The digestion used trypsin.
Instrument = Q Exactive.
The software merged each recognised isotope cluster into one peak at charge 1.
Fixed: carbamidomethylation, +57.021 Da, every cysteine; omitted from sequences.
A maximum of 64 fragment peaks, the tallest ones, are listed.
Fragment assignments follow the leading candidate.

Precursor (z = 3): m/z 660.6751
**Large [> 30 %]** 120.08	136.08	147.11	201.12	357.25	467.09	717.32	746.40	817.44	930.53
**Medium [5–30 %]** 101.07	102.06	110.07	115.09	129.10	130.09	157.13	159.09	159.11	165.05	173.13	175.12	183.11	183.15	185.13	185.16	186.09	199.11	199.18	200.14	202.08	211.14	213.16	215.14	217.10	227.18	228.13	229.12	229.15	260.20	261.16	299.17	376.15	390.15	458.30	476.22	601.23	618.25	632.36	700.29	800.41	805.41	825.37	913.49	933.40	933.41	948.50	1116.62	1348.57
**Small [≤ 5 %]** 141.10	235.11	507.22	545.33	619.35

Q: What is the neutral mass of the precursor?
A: 1979.003 Da, found by subtracting 1.00728 from the m/z and multiplying the difference by 3.

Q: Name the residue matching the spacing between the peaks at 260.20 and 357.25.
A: Observed 97.05, residue mass 97.05, matched to proline (P).

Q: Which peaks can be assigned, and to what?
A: imm(Q) = 101.07, imm(F) = 120.08, y1-18 = 129.10, y1-17 = 130.09, y1 = 147.11, int(IA-28) = 157.13, int(PL-28) = 183.15, int(IA) = 185.13, int(VI-28) = 185.16, int(AN) = 186.09, int(TP) = 199.11, int(QV-28) = 200.14, a2 = 201.12, int(NS) = 202.08, int(PL) = 211.14, int(VI) = 213.16, int(FS-18) = 217.10, int(QV) = 228.13, b2 = 229.12, int(FS) = 235.11, y2 = 260.20, int(IAN) = 299.17, y3 = 357.25, b3 = 376.15, y4 = 458.30, y5 = 545.33, b5-17 = 601.23, b5 = 618.25, y6 = 632.36, b6-17 = 700.29, b6 = 717.32, y7 = 746.40, y8-17 = 800.41, y8 = 817.44, y9-17 = 913.49, y9 = 930.53, b8-18 = 933.41, y11 = 1116.62

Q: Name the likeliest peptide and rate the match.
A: DLM(ox)NQVFSVIANSSTPLK
Confidence: 99%

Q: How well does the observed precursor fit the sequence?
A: The theoretical value, m/z 660.6751, yields a relative error of 0.0 ppm.

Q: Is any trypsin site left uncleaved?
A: Missed sites: 0.

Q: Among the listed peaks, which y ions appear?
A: y1, y2, y3, y4, y5, y6, y7, y8, y9 and y11.

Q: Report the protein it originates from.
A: Myomesin-1 (myom1b, A0A8M6Z7G3), residues 1247 to 1264.